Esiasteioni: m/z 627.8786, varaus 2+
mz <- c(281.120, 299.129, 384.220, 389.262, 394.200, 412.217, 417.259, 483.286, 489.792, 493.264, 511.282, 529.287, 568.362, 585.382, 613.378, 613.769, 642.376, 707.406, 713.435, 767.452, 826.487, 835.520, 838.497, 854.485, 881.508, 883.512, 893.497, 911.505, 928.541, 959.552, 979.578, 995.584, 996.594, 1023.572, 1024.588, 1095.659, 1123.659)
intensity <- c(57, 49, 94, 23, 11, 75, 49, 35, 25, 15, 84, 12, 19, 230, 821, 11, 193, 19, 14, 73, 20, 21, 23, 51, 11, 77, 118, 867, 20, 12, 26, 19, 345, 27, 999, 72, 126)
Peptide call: RLFPVPGSGLVL
Estimated confidence: very strong, 99%
Molecular formula: C60H99N15O14
Precursor error: -5.5 ppm
Explained intensity: 91%
Organism: Homo sapiens
Neutral mass: 1253.743 Da
Stretches of unproven order: R1-F3, P4-V5, P6-G7
Matched peaks:
642.38 y7+
838.50 y9+ +PV
417.26 b3+ +RLF
613.38 b5+ +PV
767.45 b7+ +PG
854.49 b8+ +S
911.51 b9+ +G
1024.59 b10+ +L
1123.66 b11+ +V
893.50 b9-H2O+
389.26 a3+
585.38 a5+
826.49 a8+
883.51 a9+
996.59 a10+
1095.66 a11+
299.13 int. PGSG
412.22 int. PGSGL
511.28 int. PGSGLV

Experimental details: Source species: Homo sapiens. The sample: material: pleural effusion cells; clinical group: epithelioid malignant pleural mesothelioma; extract: HLA class I peptides (W6/32 immunoprecipitation). The peptides were measured without protease digestion. Spectra were acquired on Bruker Daltonics timsTOF series.